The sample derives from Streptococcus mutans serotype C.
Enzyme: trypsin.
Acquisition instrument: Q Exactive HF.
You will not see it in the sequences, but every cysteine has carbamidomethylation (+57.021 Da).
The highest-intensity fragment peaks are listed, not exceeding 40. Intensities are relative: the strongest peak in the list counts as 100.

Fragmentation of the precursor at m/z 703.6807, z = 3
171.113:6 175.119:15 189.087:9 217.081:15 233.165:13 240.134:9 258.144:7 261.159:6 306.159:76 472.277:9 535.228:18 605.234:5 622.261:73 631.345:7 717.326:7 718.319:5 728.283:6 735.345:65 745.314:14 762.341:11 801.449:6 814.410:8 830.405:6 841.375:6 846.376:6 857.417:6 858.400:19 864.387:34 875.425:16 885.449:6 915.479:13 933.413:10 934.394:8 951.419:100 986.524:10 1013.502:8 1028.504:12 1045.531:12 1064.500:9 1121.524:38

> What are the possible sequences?
* IFNNESGLLGISELSNDMR, probability 0.99

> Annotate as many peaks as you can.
{"int. GL": 171.113, "y1": 175.119, "int. ES-CO": 189.087, "int. ES": 217.081, "a2": 233.165, "int. SGL-H2O": 240.134, "int. SGL": 258.144, "b2": 261.159, "y2": 306.159, "y4": 535.228, "y5-NH3": 605.234, "y5": 622.261, "y6-NH3": 718.319, "y6": 735.345, "b7-NH3": 745.314, "b7": 762.341, "y7-H2O": 846.376, "b8-H2O": 857.417, "b8-NH3": 858.400, "y7": 864.387, "b8": 875.425, "y8-H2O": 933.413, "y8-NH3": 934.394, "y8": 951.419, "b10-NH3": 1028.504, "b10": 1045.531, "y9": 1064.500, "y10": 1121.524}